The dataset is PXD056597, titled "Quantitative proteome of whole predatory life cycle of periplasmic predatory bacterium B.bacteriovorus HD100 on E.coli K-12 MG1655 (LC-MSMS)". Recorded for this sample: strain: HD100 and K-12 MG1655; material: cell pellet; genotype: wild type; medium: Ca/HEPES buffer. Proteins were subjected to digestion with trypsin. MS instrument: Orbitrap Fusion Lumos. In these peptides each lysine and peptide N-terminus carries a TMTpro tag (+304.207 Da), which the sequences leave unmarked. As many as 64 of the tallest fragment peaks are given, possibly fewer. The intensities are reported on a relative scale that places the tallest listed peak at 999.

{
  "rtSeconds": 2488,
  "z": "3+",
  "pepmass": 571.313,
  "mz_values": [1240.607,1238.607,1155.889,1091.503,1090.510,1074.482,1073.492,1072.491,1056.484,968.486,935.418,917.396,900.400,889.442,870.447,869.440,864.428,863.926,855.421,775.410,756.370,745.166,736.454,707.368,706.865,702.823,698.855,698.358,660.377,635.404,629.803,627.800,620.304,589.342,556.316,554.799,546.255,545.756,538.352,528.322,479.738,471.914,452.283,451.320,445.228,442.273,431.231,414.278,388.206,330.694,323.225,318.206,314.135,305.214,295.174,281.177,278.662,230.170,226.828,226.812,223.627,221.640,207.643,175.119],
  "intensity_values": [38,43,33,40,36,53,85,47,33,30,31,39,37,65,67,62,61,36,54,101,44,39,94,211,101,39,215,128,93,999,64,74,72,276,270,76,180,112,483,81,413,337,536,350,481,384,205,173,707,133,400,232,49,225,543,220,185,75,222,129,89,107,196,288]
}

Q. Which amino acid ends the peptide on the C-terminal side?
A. Lysine, symbol K.

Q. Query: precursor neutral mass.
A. From (m/z − 1.00728) × 3 we get 1710.917 Da.

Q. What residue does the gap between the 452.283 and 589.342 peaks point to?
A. The step is 137.059; histidine (H) has residue mass 137.059 and matches it.

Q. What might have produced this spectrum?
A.
1) FHADNSTPSK, probability 99%

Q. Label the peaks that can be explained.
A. 635.404: y3; 388.206: b4^2; 295.174: b2^2; 452.283: b1; 538.352: y2; 445.228: b5^2; 479.738: b6-H2O^2; 451.320: y1; 589.342: b2; 318.206: y3^2; 305.214: tag ion; 330.694: b3^2; 775.410: b4; 736.454: y4; 660.377: b3; 889.442: b5

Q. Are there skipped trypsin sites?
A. Count: 0.

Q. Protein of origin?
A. Putative esterase/lipase (Bd0737, Q6MPV3), residues 62 to 71.

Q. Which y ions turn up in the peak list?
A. y1, y2, y3 and y4.

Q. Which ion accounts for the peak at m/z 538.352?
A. At m/z 538.352: y2, corresponding to the last 2 residues (SK), charge 1+.